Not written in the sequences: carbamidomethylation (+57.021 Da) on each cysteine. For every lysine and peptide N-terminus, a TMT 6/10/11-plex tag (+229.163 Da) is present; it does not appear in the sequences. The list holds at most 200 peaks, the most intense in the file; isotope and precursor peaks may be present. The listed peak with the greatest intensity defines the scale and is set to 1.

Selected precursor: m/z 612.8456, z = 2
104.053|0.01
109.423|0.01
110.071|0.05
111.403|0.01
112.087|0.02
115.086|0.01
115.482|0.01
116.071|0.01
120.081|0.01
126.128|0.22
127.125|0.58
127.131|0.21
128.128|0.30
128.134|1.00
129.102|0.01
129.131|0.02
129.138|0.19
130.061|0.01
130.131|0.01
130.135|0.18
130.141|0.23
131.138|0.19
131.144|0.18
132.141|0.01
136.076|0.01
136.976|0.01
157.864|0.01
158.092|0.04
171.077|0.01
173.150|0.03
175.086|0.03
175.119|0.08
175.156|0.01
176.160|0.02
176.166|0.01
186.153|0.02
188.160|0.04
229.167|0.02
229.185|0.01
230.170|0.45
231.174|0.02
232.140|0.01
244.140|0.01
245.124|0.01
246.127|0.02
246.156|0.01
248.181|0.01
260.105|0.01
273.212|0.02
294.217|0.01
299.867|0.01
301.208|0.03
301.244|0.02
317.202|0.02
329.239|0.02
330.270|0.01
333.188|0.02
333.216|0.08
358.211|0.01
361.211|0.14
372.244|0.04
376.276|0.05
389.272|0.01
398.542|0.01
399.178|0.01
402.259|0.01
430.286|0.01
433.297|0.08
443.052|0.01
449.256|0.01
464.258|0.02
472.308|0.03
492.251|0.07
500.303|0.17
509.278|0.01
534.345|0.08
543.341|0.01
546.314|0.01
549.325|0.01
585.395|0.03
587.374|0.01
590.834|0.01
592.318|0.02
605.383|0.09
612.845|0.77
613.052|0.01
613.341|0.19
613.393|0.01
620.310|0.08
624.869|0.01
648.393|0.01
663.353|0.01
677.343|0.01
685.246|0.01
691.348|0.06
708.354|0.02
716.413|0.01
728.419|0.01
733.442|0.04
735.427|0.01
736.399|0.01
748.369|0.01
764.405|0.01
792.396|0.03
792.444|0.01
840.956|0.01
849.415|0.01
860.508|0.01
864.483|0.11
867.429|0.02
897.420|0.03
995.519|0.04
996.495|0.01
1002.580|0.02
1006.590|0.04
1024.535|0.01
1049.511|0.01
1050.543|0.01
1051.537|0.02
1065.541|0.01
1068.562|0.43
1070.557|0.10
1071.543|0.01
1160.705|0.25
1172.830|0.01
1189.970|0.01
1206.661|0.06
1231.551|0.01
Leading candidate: MMQATGK
Conf.: 0.99
PTMs: only the fixed ones | Formula: C46[13C]8H95N11[15N]2O14S2 | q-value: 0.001 | Protein: Islet cell autoantigen 1 (ICA1, Q05084) | Neutral mass: 1223.677 Da | Residues whose order the peaks leave open: none
Identified fragments: 104.05 (imm(M)); 126.13 (tag reporter); 127.13 (tag reporter); 127.13 (tag reporter); 128.13 (tag reporter); 128.13 (tag reporter); 129.13 (tag reporter); 129.14 (tag reporter); 130.13 (tag reporter); 130.14 (tag reporter); 130.14 (tag reporter); 131.14 (tag reporter); 131.14 (tag reporter); 132.14 (tag reporter 13C); 230.17 (tag ion); 231.17 (tag ion 13C); 333.22 (a1+); 361.21 (b1+); 376.28 (y1+); 433.30 (y2+); 464.26 (a2+); 492.25 (b2+); 534.35 (y3+); 587.37 (y4-H2O+); 592.32 (a3+); 605.38 (y4+); 612.85 (precursor++); 620.31 (b3+); 663.35 (a4+); 691.35 (b4+); 716.41 (y5-NH3+); 733.44 (y5+); 764.41 (a5+); 792.40 (b5+); 849.42 (b6+); 864.48 (y6+)

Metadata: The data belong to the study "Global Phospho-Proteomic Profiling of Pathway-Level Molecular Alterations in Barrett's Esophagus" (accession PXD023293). The sample analysed here came from Homo sapiens. Sample details: material: esophageal biopsy; multiplexed: Barrett's esophagus, paired adjacent normal and non-Barrett's control biopsies. The protein sample was treated with trypsin for digestion. Data were collected on Q Exactive HF-X. Processing: isotope clusters collapsed and converted to charge 1; other peaks left as measured.